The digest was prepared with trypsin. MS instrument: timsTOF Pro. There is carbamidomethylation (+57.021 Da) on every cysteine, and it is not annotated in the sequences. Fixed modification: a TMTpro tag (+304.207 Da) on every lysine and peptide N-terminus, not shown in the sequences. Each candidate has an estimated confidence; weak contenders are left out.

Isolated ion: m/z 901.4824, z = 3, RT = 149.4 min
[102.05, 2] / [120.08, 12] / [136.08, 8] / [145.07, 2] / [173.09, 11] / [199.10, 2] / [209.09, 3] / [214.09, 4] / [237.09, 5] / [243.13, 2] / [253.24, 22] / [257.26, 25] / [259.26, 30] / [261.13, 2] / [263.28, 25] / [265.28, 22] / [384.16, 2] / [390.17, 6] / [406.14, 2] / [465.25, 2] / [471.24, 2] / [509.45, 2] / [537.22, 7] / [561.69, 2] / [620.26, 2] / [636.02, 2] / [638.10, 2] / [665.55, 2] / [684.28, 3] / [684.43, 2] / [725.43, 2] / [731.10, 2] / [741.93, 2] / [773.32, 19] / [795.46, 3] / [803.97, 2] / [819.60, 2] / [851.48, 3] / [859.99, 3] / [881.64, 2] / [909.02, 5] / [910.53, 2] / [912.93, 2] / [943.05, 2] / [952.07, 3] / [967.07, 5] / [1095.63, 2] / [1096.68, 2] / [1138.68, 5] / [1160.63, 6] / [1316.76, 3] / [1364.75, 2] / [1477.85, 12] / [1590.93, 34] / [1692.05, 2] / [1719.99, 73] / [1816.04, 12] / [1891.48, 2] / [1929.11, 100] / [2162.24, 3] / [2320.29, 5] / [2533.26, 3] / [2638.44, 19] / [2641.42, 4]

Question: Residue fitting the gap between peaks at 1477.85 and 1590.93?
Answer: Difference 113.08, in line with leucine or isoleucine (L/I) (residue mass 113.08).

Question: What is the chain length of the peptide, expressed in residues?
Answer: Number of residues: 18.

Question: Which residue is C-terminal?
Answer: Alanine, written A.

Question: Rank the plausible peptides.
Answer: TNGKEPELLEPIPYEFM[+15.9949]A
Estimated confidence: near certain
Close rivals: none in contention

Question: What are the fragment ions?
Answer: 237.09: y2; 384.16: y3; 773.32: y6; 1138.68: b5; 1364.75: b7; 1477.85: b8; 1590.93: b9; 1719.99: b10; 909.02: b11^2; 1095.63: b14^2; 173.09: y2-CH4SO; 851.48: b10-H2O^2; 390.17: int(PYE); 120.08: imm F; 136.08: imm Y

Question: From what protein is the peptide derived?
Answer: Large ribosomal subunit protein eL21 (Rpl21, A0A8C2QEI2), residues 143 to 160; it is shared, with other genes numbering 3.